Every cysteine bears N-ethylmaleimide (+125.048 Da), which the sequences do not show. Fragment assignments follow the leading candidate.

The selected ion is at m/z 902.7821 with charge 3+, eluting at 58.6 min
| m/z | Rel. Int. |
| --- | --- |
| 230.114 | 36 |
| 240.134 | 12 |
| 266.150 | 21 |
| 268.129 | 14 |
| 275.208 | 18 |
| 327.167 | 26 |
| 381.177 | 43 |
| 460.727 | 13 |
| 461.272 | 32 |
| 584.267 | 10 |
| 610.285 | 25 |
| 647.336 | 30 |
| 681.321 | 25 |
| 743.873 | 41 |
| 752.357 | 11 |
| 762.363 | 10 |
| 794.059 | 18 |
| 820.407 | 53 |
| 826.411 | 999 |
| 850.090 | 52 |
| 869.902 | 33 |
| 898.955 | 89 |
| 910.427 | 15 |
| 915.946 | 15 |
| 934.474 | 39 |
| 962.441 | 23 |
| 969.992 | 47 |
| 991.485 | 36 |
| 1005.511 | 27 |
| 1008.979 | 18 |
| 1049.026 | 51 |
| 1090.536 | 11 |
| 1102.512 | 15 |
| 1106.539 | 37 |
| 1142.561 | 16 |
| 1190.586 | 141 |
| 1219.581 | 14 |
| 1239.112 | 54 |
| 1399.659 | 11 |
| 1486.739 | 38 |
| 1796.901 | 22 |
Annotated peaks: 275.208 (y2) | 461.272 (y4) | 647.336 (y6) | 762.363 (y7) | 962.441 (y9) | 1090.536 (y10) | 1219.581 (y11) | 1486.739 (y14) | 743.873 (y14^2) | 1796.901 (y18) | 898.955 (y18^2) | 934.474 (y19^2) | 969.992 (y20^2) | 1005.511 (y21^2) | 1049.026 (y22^2) | 1106.539 (y23^2) | 1190.586 (y25^2) | 1239.112 (y26^2) | 826.411 (y26^3) | 850.090 (y27^3) | 230.114 (b3) | 327.167 (b4) | 610.285 (b7) | 910.427 (b11) | 240.134 (internal AAP) | 266.150 (internal APP) | 381.177 (internal PPAD)
Ranking: {"SAAPPADSAAAPAAAPAVEKAEDADGEKK": 0.99}
Mods: none; Elemental formula: C114H184N32O44; Precursor error: +3.7 ppm; Matched intensity: 87%; From protein: Failed axon connections (fax, Q95RI5); Location: 28-56; Observed mass: 2705.324 Da; Residues the ladder does not order: S1-A2, P5-A6, P12-A15, P16-V18, A21-E22, A24-D25, G26-E27

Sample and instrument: organism=Drosophila melanogaster. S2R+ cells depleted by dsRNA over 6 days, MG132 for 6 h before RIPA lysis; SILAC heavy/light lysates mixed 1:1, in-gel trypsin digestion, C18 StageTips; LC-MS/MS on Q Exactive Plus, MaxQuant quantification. Experimental condition: strain: S2R+; material: cells; silac mix: Hakai knockdown (heavy) vs lacZ control knockdown (light), forward. Proteolytic enzyme: trypsin. Tandem mass spectra were obtained on Q Exactive Plus by means of HCD fragmentation.